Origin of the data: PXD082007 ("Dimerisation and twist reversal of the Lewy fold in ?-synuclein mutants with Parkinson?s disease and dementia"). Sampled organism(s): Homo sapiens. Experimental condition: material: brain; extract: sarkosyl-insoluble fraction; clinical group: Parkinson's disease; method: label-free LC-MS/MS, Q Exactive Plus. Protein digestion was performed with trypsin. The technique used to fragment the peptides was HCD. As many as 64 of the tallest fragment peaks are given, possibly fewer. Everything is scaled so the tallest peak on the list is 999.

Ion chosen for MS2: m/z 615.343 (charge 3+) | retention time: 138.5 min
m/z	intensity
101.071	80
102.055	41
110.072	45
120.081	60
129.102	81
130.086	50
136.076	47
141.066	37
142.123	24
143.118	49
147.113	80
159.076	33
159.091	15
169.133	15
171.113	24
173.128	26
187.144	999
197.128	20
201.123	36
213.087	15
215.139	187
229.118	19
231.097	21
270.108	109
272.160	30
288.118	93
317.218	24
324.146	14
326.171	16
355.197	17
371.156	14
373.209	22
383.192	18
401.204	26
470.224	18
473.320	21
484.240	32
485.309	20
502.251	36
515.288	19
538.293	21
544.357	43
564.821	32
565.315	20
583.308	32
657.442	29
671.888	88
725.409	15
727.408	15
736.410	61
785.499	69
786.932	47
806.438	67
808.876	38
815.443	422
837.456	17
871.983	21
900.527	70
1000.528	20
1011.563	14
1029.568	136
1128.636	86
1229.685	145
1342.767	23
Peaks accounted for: 101.071 -> imm Q, 102.055 -> imm E, 129.102 -> y1-H2O+, 130.086 -> y1-NH3+, 141.066 -> int(GT-H2O), 143.118 -> int(LG-CO), 147.113 -> y1+, 159.076 -> int(GT), 171.113 -> int(LG), 173.128 -> int(TV-CO), 187.144 -> a2+, 197.128 -> b2-H2O+, 201.123 -> int(TV), 213.087 -> int(TE-H2O), 215.139 -> b2+, 229.118 -> int(VE), 231.097 -> int(TE), 270.108 -> int(GTE-H2O), 272.160 -> b3+, 288.118 -> int(GTE), 317.218 -> y3+, 355.197 -> b4-H2O+, 373.209 -> b4+, 401.204 -> int(LGTE), 473.320 -> y4+, 484.240 -> b5-H2O+, 502.251 -> b5+, 515.288 -> y9++, 544.357 -> y5+, 564.821 -> y10++, 657.442 -> y6+, 671.888 -> y12++, 727.408 -> y13-H2O++, 736.410 -> y13++, 785.499 -> y7+, 786.932 -> y14++, 806.438 -> y15-H2O++, 815.443 -> b8+, 871.983 -> y16++, 900.527 -> y8+, 1011.563 -> y9-H2O+, 1029.568 -> y9+, 1128.636 -> y10+, 1229.685 -> y11+, 1342.767 -> y12+
Peptide: TLGTEITVEDQLARGLK
Est. probability: 0.99
Modified residues: none | Theoretical neutral mass: 1843.0051 Da | Share of listed intensity explained: 88% | Bond coverage: 15 of 16 | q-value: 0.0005 | Termini: one end was not made by the enzyme | Order taken from the database: G15-L16